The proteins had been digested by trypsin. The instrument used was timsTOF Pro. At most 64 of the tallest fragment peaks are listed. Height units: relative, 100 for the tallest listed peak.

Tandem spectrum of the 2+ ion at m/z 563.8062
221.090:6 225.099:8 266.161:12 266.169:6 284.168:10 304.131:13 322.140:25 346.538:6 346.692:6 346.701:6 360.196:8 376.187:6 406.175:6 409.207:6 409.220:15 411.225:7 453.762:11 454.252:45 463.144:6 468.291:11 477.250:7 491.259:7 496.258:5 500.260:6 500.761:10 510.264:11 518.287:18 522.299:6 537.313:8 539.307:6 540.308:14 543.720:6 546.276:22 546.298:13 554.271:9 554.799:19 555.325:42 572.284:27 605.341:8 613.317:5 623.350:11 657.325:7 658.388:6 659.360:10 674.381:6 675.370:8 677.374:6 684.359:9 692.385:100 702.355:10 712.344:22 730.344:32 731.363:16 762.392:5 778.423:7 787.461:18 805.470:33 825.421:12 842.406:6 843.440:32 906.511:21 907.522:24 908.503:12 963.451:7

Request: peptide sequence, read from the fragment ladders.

The precursor ion at m/z 563.8062 carries charge 2+, so its neutral mass is 1125.598 Da.

y series, C-terminal residue first, counted from water plus a proton (19.018):
y2 284.168: +265.150 = a gap that may be H + K (this step gives no order)
y4 468.291: +184.123 = a gap that may be A + L/I (this step gives no order)
y5 555.325: +87.034 = S
y6 692.385: +137.060 = H
y7 805.470: +113.085 = L/I
y8 906.511: +101.041 = T
From the last y ion to the intact peptide (MH+): 220.09 = a gap that may be G + Y (this step gives no order)

b series from the N-terminal end, starting value H+ (1.007):
b2 221.090: +220.083 = a gap that may be G + Y (this step gives no order)
b3 322.140: +101.050 = T
b5 572.284: +250.144 = a gap that may be H + L/I (this step gives no order)
b7 730.344: +158.060 = a gap that may be A + S, or G + T (this step gives no order)
b8 843.440: +113.096 = L/I
Remaining mass between the last b ion and MH+ - H2O: 265.15 = a gap that may be H + K (this step gives no order)

Between the cleavages of b 730.344 and y 468.291, by the precursor mass: 71.02 = A

Combined: [220.083]TLHSAL[265.150]. These steps give only the mass of each gap. Read L as L or I.

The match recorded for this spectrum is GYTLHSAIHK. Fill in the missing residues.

The gap of 220.083 is GY, calculated 220.085.
The gap of 265.150 is HK, calculated 265.154.
Peptide mass: 1125.593 Da (calculated).

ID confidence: near certain, 99%
Annotation: 284.168: y2, 468.291: y4, 555.325: y5, 692.385: y6, 346.692: y6++, 805.470: y7, 906.511: y8, 453.762: y8++, 221.090: b2, 322.140: b3, 572.284: b5, 730.344: b7, 843.440: b8, 266.161: y2-H2O, 537.313: y5-H2O, 674.381: y6-H2O, 675.370: y6-NH3, 787.461: y7-H2O, 304.131: b3-H2O, 554.271: b5-H2O, 712.344: b7-H2O, 825.421: b8-H2O, 702.355: a7, 554.799: parent-H2O++, 225.099: HS internal, 409.220: LHSA internal, 907.522: y8 M+1